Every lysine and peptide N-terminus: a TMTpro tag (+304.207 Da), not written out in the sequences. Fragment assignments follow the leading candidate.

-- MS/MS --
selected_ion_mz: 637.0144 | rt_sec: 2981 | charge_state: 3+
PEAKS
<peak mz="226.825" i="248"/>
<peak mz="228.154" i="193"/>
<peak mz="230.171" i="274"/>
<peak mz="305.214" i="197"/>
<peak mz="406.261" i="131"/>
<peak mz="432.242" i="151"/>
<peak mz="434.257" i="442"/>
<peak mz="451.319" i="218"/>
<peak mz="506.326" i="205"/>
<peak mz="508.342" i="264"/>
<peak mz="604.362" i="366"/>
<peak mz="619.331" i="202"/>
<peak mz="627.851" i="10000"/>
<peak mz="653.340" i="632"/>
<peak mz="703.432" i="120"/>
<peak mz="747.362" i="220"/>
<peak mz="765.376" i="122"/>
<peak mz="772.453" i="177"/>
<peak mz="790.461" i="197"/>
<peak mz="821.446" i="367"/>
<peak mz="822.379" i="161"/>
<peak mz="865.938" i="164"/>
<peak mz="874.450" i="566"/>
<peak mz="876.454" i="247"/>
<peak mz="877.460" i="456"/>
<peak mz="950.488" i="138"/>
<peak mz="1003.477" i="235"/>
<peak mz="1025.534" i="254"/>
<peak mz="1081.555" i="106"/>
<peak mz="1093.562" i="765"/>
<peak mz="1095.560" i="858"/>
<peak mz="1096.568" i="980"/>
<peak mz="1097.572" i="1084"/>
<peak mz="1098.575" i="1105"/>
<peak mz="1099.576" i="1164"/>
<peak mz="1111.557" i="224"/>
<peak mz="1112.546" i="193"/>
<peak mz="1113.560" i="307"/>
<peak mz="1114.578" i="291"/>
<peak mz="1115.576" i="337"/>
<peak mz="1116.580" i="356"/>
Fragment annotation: 653.340 = y11++; 604.362 = b3; 1003.477 = y8-NH3; 305.214 = whole tag; 790.461 = b5; 772.453 = b5-H2O; 703.432 = b4
ID: IADVSVTTTEEQRR (low, 60%); or none of these (low, 40%)
Precursor neutral mass: 1908.021 Da

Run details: The digesting enzyme was trypsin. The spectra were recorded on Orbitrap Fusion Lumos.